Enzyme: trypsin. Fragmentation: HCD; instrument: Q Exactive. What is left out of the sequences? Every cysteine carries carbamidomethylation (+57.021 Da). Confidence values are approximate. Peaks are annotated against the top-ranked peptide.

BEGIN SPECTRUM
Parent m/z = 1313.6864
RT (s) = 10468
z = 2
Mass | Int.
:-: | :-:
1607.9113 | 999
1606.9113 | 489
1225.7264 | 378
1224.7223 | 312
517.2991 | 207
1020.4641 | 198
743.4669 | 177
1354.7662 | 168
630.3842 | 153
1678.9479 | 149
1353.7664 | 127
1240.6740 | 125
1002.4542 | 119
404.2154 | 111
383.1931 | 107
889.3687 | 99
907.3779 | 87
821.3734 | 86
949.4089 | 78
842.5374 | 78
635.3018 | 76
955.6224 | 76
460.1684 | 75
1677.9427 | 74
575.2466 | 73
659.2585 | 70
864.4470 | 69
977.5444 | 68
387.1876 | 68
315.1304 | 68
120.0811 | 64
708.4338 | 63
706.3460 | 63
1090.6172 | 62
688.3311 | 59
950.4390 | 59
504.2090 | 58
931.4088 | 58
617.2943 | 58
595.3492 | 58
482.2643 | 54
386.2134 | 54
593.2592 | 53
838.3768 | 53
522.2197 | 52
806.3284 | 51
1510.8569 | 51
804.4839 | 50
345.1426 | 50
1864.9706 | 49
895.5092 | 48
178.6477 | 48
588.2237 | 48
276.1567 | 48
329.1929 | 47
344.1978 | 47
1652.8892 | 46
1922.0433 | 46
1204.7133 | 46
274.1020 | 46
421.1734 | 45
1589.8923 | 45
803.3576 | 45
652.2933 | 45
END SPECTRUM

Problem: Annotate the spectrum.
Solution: 276.1567 y2+ +EK, 404.2154 y3+ +Q, 517.2991 y4+ +L, 630.3842 y5+ +L, 743.4669 y6+ +L, 842.5374 y7+ +V, 955.6224 y8+ +I, 1224.7223 y11+ +PGD, 1353.7664 y12+ +E, 1606.9113 y15+ +PGV, 1677.9427 y16+ +A, 635.3018 b6+, 706.3460 b7+ +A, 821.3734 b8+ +D, 1020.4641 b10+ +QA, 387.1876 y3-NH3+, 1589.8923 y15-NH3+, 344.1978 b3-H2O+, 617.2943 b6-H2O+, 688.3311 b7-H2O+, 803.3576 b8-H2O+, 1002.4542 b10-H2O+, 274.1020 int SGE, 315.1304 int ADQ, 345.1426 int SGEA, 383.1931 int PGVE, 421.1734 int FSGE, 482.2643 int PGDIV, 595.3492 int PGDIVL, 120.0811 Imm-F, 1225.7264 y11+ iso1, 1354.7662 y12+ iso1, 1678.9479 y16+ iso1

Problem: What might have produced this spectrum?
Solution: ITFSGEADQAPGVEPGDIVLLLQEK, probability 0.99

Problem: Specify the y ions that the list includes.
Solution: y2, y3, y4, y5, y6, y7, y8, y11, y12, y15 and y16.

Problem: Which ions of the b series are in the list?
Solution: b6, b7, b8 and b10.

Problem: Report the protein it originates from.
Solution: DnaJ homolog subfamily A member 2 (DNAJA2, Q5ZIZ7, Gallus gallus), residues 231 to 255.